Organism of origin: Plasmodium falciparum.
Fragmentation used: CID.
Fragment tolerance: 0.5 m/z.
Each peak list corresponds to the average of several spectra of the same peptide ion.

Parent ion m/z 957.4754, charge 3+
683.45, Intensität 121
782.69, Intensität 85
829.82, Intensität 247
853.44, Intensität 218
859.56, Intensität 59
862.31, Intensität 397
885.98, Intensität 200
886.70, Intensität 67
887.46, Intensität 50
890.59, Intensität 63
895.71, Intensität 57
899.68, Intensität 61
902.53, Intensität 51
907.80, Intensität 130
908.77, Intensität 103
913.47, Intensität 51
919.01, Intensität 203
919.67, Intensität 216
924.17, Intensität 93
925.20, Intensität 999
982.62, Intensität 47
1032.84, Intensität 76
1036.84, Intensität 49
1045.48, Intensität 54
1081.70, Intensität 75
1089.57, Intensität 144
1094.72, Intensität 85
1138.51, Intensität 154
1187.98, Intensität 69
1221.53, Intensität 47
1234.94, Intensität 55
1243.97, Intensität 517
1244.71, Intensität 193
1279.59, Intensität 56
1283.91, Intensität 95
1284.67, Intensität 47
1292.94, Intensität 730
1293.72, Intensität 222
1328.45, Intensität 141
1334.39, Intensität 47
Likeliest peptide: NTAPLVIC(cam)S(ph)ELHKSEESIVPRPEGK
How sure: moderate, 70%
Other possibilities: NTAPLVIC(cam)SELHKS(ph)EESIVPRPEGK, very low, 20%; NTAPLVIC(cam)SELHKSEES(ph)IVPRPEGK, very low, 5%
Too few site-determining ions to place the modification firmly.
Explained peaks (best match): y6 683.45 | y7 782.69 | y21^3 or y22-H3PO4^3 829.82 | y15^2 853.44 | y22^3 862.31 | y23^3 885.98 | y24^3 919.67 | p-H3PO4^3 925.20 | y9 982.62 | y18-H3PO4^2 1032.84 | y18^2 1081.70 | y19^2 or y20-H3PO4^2 1138.51 | y21^2 1243.97 | y22^2 1292.94 | y23^2 1328.45 | b23^2 1334.39